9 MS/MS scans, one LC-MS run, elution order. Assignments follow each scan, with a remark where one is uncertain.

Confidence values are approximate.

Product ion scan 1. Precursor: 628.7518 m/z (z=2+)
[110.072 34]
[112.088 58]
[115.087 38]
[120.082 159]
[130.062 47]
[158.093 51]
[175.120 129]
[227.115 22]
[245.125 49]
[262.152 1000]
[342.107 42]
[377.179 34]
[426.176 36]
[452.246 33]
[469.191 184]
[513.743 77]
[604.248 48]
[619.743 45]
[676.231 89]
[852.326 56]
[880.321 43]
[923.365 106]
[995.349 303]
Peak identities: 110.072 H immonium; 112.088 R-NH3 immonium; 120.082 F immonium; 158.093 y1-NH3; 175.120 y1; 245.125 y2-NH3; 262.152 y2; 342.107 b3; 377.179 y3; 619.743 precursor-H2O 2+; 852.326 a9; 880.321 b9; 995.349 b10
Best match: FGDSGHGAEDSR with a sodium ion in place of a proton (+21.982 Da) (unlocalised)
Confidence: 40%
Other candidates: something unlisted [60%]
Neutral mass: 1255.489 Da

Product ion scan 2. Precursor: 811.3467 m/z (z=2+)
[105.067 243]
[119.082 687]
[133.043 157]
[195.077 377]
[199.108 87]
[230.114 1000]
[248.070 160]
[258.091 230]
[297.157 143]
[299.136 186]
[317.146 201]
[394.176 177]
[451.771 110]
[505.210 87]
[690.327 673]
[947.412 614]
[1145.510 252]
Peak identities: 133.043 C(cam) immonium; 199.108 int. PT; 230.114 b2; 248.070 int. SC[Carbamidomethyl]; 258.091 int. C[Carbamidomethyl]P; 297.157 int. PAQ; 299.136 b3-H2O; 317.146 b3; 394.176 y3; 505.210 y4-NH3; 690.327 y6; 947.412 y8; 1145.510 y10
Best match: TQSC[Carbamidomethyl]PTPC[Carbamidomethyl]PAQC[Carbamidomethyl]SK
Confidence: 90%
Modified residues: carbamidomethylation on C4, carbamidomethylation on C8 and carbamidomethylation on C12 | Molecular formula: C63H104N20O24S3 | Precursor error: +5.8 ppm | Explained intensity: 74% | Bond coverage: 6 of 13 | Neutral mass: 1620.679 Da | Termini: one end was not made by the enzyme

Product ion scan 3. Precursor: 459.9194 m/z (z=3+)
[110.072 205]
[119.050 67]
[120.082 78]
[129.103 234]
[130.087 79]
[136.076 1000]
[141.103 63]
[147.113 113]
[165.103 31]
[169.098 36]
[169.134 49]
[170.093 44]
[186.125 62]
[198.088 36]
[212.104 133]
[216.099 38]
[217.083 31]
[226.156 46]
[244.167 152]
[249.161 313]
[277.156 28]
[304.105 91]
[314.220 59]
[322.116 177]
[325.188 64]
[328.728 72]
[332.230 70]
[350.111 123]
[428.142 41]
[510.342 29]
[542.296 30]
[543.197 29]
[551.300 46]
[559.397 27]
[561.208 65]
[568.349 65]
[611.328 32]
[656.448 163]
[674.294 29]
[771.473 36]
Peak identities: 129.103 y1-H2O; 130.087 y1-NH3; 136.076 Y immonium; 147.113 y1; 198.088 int. GGT-H2O; 216.099 int. GGT; 217.083 int. TD; 249.161 a2; 277.156 b2; 314.220 y2-H2O; 328.728 y5 2+; 332.230 y2; 510.342 int. PVKK[Carbamidomethyl]; 542.296 y10-H2O 2+; 551.300 y10 2+; 559.397 y4; 656.448 y5; 771.473 y6
Best match: YLGGTDDPVKK[Carbamidomethyl]K
Confidence: 75%
Other candidates: something unlisted [25%]
Neutral mass: 1376.736 Da

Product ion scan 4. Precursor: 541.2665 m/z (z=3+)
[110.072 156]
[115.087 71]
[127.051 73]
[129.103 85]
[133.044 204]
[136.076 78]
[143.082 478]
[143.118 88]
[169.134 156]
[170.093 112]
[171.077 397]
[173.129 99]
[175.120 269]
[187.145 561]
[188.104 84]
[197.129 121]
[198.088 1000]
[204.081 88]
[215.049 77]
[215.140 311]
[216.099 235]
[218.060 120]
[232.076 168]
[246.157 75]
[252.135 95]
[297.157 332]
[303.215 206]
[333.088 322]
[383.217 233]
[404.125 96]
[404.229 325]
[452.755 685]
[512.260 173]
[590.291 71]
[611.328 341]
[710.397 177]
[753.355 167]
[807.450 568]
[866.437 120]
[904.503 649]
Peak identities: 110.072 H immonium; 133.044 C(cam) immonium; 169.134 int. PV-CO; 175.120 y1; 188.104 a2; 197.129 int. PV; 198.088 b2-H2O; 204.081 int. AC[Carbamidomethyl]-CO; 216.099 b2; 218.060 int. C[Carbamidomethyl]G; 232.076 int. AC[Carbamidomethyl]; 246.157 y2; 297.157 b3-H2O; 333.088 int. C[Carbamidomethyl]GD; 383.217 y3; 404.125 int. AC[Carbamidomethyl]GD; 404.229 y7 2+; 452.755 y8 2+; 512.260 y4; 611.328 y5; 710.397 y6; 807.450 y7; 904.503 y8
Best match: [Carbamidomethyl]-GTVAC[Carbamidomethyl]GDPPVVEHAR
Confidence: 75%
Other candidates: something unlisted [25%]
Neutral mass: 1620.778 Da

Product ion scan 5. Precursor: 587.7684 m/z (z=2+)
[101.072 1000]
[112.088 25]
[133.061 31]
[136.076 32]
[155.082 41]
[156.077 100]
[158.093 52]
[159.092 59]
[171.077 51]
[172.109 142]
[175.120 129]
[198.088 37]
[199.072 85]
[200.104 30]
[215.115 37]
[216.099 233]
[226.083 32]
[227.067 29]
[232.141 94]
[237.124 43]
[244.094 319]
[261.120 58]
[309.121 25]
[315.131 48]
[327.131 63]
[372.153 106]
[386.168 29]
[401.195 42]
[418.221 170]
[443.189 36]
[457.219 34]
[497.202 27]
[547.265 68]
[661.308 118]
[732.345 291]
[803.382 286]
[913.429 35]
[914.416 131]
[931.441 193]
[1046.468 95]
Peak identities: 101.072 a1; 112.088 R-NH3 immonium; 158.093 y1-NH3; 159.092 W immonium; 172.109 int. QA-CO; 175.120 y1; 200.104 int. QA; 215.115 y2-NH3; 216.099 a2; 226.083 b2-H2O; 232.141 y2; 244.094 b2; 315.131 int. DQA; 372.153 b3; 386.168 int. DQAA; 401.195 y3-NH3; 418.221 y3; 443.189 b4; 457.219 y8-H2O 2+; 497.202 b5-NH3; 547.265 y4; 661.308 y5; 732.345 y6; 803.382 y7; 913.429 y8-H2O; 914.416 y8-NH3; 931.441 y8; 1046.468 y9
Best match: [Carbamidomethyl]-ADQAANEWGR
Confidence: 85%
Other candidates: something unlisted [15%]
Modified residues: carbamidomethylation on the N-terminus | Molecular formula: C48H71N17O18 | Precursor error: +5.1 ppm | Explained intensity: 87% | Bond coverage: 9 of 9 | Neutral mass: 1173.522 Da

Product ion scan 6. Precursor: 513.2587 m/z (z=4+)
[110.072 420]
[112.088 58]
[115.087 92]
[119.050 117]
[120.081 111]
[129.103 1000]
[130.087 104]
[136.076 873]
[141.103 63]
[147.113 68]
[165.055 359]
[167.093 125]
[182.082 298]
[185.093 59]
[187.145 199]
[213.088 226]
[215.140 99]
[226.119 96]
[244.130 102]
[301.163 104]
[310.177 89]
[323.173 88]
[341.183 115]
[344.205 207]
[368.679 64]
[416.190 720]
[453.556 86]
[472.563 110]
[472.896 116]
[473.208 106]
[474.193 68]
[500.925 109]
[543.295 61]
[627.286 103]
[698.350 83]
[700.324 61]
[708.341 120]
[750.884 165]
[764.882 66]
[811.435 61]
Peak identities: 110.072 H immonium; 112.088 R-NH3 immonium; 120.081 F immonium; 136.076 Y immonium; 182.082 y1; 185.093 int. DP-CO; 213.088 int. DP; 244.130 int. DK; 301.163 b3; 310.177 y2; 341.183 int. PDK; 416.190 b4; 453.556 b11 3+; 472.563 b12 3+; 472.896 b12 3+ M+1; 627.286 b6; 708.341 b12 2+; 764.882 b13 2+
Best match: SGRDPNHFRPH[Carbamidomethyl]GLPDKY
Confidence: 35%
Other candidates: SGRDPNH[Carbamidomethyl]FRPHGLPDKY [35%]; something unlisted [30%]
The doubt is over which residue is modified.
Neutral mass: 2049.006 Da

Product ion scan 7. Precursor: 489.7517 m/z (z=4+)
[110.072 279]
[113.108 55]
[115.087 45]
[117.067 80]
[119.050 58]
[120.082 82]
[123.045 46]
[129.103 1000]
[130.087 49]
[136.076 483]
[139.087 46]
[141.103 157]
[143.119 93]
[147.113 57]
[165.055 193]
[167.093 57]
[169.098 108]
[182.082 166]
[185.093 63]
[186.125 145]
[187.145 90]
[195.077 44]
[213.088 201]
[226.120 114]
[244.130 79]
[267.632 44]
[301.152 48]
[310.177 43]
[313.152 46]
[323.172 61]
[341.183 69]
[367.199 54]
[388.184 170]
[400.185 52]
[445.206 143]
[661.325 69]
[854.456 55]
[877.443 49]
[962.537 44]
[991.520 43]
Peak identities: 110.072 H immonium; 117.067 a1; 120.082 F immonium; 136.076 Y immonium; 182.082 y1; 226.120 int. PAG; 301.152 int. GKD; 310.177 y2; 313.152 b3-NH3; 341.183 int. KDP; 388.184 b7-H2O 2+; 445.206 b4; 661.325 b12 2+
Best match: [Carbamidomethyl]-SGKDPNHFRPAGLPDKY
Confidence: 20%
Other candidates: SGKDPNH[Carbamidomethyl]FRPAGLPDKY [10%]; something unlisted [70%]
The doubt is over which residue is modified.
Neutral mass: 1954.978 Da

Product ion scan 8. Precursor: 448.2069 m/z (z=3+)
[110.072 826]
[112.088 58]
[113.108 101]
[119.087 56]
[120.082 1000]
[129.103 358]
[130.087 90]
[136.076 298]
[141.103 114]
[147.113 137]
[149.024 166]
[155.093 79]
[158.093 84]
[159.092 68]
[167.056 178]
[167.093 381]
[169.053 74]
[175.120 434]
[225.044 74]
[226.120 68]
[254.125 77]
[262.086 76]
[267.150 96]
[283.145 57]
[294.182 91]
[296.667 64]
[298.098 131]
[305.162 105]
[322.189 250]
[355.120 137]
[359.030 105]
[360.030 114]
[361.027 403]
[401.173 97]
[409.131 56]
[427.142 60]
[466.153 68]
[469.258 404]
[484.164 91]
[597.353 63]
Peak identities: 110.072 H immonium; 112.088 R-NH3 immonium; 120.082 F immonium; 158.093 y1-NH3; 167.093 a1; 175.120 y1; 305.162 y2-NH3; 322.189 y2; 355.120 b2; 466.153 b3-H2O; 469.258 y3; 484.164 b3; 597.353 y4
Best match: [Carbamidomethyl]-HC[Carbamidomethyl]EFDKFFR
Confidence: 35%
Other candidates: H[Carbamidomethyl]C[Carbamidomethyl]EFDKFFR [20%]; HC[Carbamidomethyl]EFD[Carbamidomethyl]KFFR [10%]; HC[Carbamidomethyl]E[Carbamidomethyl]FDKFFR [5%]; something unlisted [30%]
The doubt is over which residue is modified.
Neutral mass: 1341.599 Da

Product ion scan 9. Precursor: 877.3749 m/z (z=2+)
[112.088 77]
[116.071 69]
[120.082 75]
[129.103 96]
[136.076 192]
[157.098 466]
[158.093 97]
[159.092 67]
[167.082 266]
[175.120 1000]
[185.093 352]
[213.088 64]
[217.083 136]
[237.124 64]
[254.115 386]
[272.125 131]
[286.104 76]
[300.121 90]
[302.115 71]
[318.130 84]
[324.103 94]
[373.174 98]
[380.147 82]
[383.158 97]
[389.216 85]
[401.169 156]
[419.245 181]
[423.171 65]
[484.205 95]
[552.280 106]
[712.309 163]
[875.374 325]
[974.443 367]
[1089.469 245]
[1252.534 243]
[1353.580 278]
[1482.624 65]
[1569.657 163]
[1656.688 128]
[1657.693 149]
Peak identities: 112.088 R-NH3 immonium; 136.076 Y immonium; 157.098 a2; 158.093 y1-NH3; 167.082 b2-H2O; 175.120 y1; 185.093 b2; 217.083 int. SE; 254.115 b3-H2O; 272.125 b3; 300.121 int. SET-H2O; 318.130 int. SET; 324.103 int. YC[Carbamidomethyl]; 373.174 a4; 380.147 int. TYD; 383.158 b4-H2O; 389.216 y3; 401.169 b4; 423.171 int. VYC[Carbamidomethyl]; 484.205 b5-H2O; 552.280 y4; 712.309 y5; 875.374 y6; 974.443 y7; 1089.469 y8; 1252.534 y9; 1353.580 y10; 1482.624 y11; 1569.657 y12; 1656.688 y13; 1657.693 y13 M+1
Best match: PSSETYDVYC[Carbamidomethyl]YVDR
Confidence: 99%
Modified residues: carbamidomethylation on C10 | Molecular formula: C76H108N18O28S | Precursor error: +2.9 ppm | Explained intensity: 89% | Bond coverage: 12 of 13 | Neutral mass: 1752.735 Da

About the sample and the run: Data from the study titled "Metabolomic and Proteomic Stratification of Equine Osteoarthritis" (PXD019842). Material from Equus caballus was analysed. Sample details: material: synovial fluid; extract: native (no depletion). Enzyme used for proteolysis: trypsin. Instrument of acquisition: Q Exactive.